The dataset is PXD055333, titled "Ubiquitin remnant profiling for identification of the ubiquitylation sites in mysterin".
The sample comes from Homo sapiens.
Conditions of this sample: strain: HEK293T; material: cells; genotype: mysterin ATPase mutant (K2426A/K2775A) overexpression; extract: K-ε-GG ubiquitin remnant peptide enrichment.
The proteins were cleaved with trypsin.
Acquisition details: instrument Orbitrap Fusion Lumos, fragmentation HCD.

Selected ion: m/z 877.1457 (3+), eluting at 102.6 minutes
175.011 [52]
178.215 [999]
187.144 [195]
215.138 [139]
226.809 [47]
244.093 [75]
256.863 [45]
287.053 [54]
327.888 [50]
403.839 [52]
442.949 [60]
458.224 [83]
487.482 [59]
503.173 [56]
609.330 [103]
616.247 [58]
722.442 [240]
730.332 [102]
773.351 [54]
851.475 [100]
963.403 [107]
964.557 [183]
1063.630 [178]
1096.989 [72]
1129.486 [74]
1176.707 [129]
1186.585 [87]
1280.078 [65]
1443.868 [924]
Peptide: TLDQISDADNIPGLLVLK(gg)SLAYR (probable, 90%)
Elemental formula: C116H193N31O38
Theoretical neutral mass: 2628.4123 Da
Mass error: +1.1 ppm
Backbone bonds with an ion: 8 of 22
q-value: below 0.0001
Organism: Homo sapiens
Order not shown by the fragments: T1-L2, D3-Q4, I5-I11, P12-L14, S19-R23
Fragment assignments: 187.144 = a2, 215.138 = b2, 244.093 = internal-DQ, 458.224 = b4, 609.330 = y5, 722.442 = y12^2, 851.475 = y6, 964.557 = y7, 1063.630 = y8, 1176.707 = y9, 1443.868 = y12